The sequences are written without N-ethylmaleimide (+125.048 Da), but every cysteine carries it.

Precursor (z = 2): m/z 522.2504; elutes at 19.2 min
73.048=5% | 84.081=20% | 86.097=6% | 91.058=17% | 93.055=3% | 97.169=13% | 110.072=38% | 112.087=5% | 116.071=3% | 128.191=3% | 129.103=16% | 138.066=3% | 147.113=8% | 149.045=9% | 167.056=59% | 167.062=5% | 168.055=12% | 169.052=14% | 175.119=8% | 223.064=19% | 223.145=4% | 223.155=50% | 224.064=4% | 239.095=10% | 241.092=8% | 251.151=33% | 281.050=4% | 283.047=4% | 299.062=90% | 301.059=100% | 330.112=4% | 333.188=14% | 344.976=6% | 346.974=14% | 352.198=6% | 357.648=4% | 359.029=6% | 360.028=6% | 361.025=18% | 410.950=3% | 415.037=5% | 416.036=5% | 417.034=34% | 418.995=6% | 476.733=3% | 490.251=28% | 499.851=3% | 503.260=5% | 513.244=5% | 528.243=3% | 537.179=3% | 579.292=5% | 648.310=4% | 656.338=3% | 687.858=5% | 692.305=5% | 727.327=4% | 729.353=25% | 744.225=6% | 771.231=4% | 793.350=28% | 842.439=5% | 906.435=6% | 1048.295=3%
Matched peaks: immonium L/I at 86.097; immonium H at 110.072; immonium R-17 at 112.087; y1 at 175.119; a2 at 223.155; b2 at 251.151; y3 at 333.188; b3 at 352.198; precursor-64(2+) at 490.251; precursor-18(2+) at 513.244; y5-17 at 528.243; y6 at 692.305; y7-64 at 729.353; y7 at 793.350; y8-64 at 842.439; y8 at 906.435
Candidate peptides: {"HITM(ox)PDGTR": "99%"}
Chemical formula: C42H70N14O15S
Precursor mass error: -0.3 ppm
Bonds covered: 5 of 8
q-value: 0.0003
From protein: Dynein heavy chain, cytoplasmic (Dhc64C, P37276)
Taxon: Drosophila melanogaster
Neutral mass: 1042.486 Da

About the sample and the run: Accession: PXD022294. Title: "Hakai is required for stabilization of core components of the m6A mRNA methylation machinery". Organism: Drosophila melanogaster. Experimental condition: strain: S2R+; material: cells; genotype: control knockdown (lacZ dsRNA). The protease used was trypsin. The measurements used Q Exactive Plus as the mass spectrometer and HCD for fragmentation.